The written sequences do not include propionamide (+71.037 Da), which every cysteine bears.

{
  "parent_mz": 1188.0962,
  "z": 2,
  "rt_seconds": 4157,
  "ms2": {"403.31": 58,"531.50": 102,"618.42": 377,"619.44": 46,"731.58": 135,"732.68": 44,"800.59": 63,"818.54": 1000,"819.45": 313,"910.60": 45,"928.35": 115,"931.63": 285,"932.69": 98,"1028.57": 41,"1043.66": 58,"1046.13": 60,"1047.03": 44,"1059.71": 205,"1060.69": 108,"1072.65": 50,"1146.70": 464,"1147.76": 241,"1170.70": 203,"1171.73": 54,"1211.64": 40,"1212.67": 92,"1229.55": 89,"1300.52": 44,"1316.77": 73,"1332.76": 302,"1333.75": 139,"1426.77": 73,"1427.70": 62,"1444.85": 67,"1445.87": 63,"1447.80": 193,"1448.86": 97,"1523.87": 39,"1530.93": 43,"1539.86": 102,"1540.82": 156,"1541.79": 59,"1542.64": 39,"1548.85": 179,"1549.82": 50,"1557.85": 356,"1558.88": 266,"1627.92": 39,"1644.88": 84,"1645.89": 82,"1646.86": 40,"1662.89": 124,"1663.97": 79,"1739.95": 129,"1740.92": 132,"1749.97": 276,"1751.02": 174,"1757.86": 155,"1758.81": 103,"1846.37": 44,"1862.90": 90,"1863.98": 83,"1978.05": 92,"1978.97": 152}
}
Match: VNAIDLSNTDWSQISLSQVER
Probability: 0.99
PTMs: none
Elemental formula: C101H163N29O37
Precursor error: +0.6 ppm
Bond coverage: 16 of 20
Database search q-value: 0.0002
Stretches of unproven order: V1-A3, V19-R21
Peak assignments: 403.31 is y3+, 531.50 is y4+, 618.42 is y5+, 619.44 is y5+ isotope, 731.58 is y6+, 732.68 is y6+ isotope, 800.59 is y7-H2O+, 818.54 is y7+, 819.45 is y7+ isotope, 910.60 is b9-H2O+, 931.63 is y8+, 932.69 is y8+ isotope, 1043.66 is b10+, 1046.13 is y18++, 1059.71 is y9+, 1060.69 is y9+ isotope, 1072.65 is y19-H2O++, 1146.70 is y10+, 1147.76 is y10+ isotope, 1211.64 is b11-H2O+, 1212.67 is b11-NH3+, 1229.55 is b11+, 1316.77 is b12+, 1332.76 is y11+, 1333.75 is y11+ isotope, 1426.77 is b13-H2O+, 1444.85 is b13+, 1445.87 is b13+ isotope, 1447.80 is y12+, 1448.86 is y12+ isotope, 1530.93 is y13-H2O+, 1539.86 is b14-H2O+, 1540.82 is b14-NH3+, 1541.79 is b14-NH3+ isotope, 1548.85 is y13+, 1549.82 is y13+ isotope, 1557.85 is b14+, 1558.88 is b14+ isotope, 1627.92 is b15-NH3+, 1644.88 is b15+, 1662.89 is y14+, 1663.97 is y14+ isotope, 1739.95 is b16-H2O+, 1749.97 is y15+, 1751.02 is y15+ isotope, 1757.86 is b16+, 1758.81 is b16+ isotope, 1862.90 is y16+, 1863.98 is y16+ isotope, 1978.05 is y17+

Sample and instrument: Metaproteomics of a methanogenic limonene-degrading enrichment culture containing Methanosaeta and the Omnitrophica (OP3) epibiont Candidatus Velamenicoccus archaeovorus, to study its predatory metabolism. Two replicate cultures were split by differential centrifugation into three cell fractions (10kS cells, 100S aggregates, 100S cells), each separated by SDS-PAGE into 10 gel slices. Recorded for this sample: run type: fraction series; organism: Methanosaeta and Candidatus Velamenicoccus archaeovorus (enrichment culture); material: cells; medium: methanogenic medium with limonene as carbon source; extract: 10 000 S pellet (10kS cells); fraction: gel slice 04. Enzymatic digestion was performed using trypsin. Acquisition: CID on LTQ Orbitrap Velos. MS2 resolution: low (0.5 m/z tolerance).